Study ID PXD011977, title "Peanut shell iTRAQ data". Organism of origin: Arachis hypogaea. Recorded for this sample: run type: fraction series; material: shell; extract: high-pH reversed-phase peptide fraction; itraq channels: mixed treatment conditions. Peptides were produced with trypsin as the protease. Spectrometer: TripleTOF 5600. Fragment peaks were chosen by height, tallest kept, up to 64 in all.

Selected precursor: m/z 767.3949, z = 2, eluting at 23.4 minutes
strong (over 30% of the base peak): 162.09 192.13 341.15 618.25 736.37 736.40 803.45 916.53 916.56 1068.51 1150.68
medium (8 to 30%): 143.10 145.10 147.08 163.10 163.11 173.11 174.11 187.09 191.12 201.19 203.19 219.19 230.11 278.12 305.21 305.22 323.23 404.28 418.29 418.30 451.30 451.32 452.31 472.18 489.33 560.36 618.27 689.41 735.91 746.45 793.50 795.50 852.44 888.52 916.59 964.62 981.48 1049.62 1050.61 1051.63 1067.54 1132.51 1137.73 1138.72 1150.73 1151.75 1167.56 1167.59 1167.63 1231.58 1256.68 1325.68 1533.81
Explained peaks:
ion	m/z
y1 +Q	147.08
y2 +M	278.12
y5 +PDQ	618.25
b1 +[iTRAQ8plex]-L	418.30
b2 +A	489.33
b3 +A	560.36
b4 +E	689.41
b6 +GG	803.45
b7 +I	916.53
b10 +PDQ	1256.68
internal PDQ	341.15
Proposed sequence: [iTRAQ8plex]-LAAEGGIPDQMQ
Assignment confidence: 99%
Modifications: an iTRAQ 8-plex tag on the N-terminus
Theoretical neutral mass: 1532.7811 Da
Mass error: -3.8 ppm
Share of listed intensity explained: 26%
Bonds covered: 8 of 11
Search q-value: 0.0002
From protein: AAA+ ATPase domain-containing protein (Ahy_B05g079341, A0A444Z9K2)
Location: 621-632
Species: Arachis hypogaea